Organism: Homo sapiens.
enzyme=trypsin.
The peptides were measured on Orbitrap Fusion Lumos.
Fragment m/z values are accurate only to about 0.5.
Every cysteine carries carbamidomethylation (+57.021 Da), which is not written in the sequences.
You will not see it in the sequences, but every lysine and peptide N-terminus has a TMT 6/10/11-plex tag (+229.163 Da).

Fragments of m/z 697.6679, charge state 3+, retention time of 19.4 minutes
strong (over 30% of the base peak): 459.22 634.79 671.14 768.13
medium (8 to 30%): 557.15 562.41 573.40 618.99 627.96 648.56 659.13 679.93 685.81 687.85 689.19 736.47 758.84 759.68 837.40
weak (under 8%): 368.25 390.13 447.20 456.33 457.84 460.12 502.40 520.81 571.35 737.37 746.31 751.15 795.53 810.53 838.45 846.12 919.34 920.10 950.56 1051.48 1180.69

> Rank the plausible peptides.
CS[Phospho]PTRETLTYAQAQR
Probability correct: 99%

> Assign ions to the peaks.
390.13: b1 | 456.33: b5^2+ | 459.22: b2-98 | 460.12: b2-98 isotope | 502.40: y4 | 520.81: b6^2+ | 557.15: b2 | 571.35: b7^2+ | 573.40: y5 | 618.99: b8-18^2+ | 627.96: b8^2+ | 736.47: y6 | 746.31: b11-98^2+ | 759.68: y13-17^2+ or b10^2+ | 768.13: y13^2+ | 795.53: b11^2+ | 810.53: b12-98^2+ | 837.40: y7 | 838.45: y7 isotope | 846.12: b13-98^2+ | 950.56: y8 | 1051.48: y9 | 1180.69: y10

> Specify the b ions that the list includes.
b1, b2, b5, b6, b7, b8 and b11.

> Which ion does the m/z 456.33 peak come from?
That peak, m/z 456.33, is b5^2+: the first 5 residues (CSPTR), charge 2+.

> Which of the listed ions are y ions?
y4, y5, y6, y7, y8, y9, y10 and y13.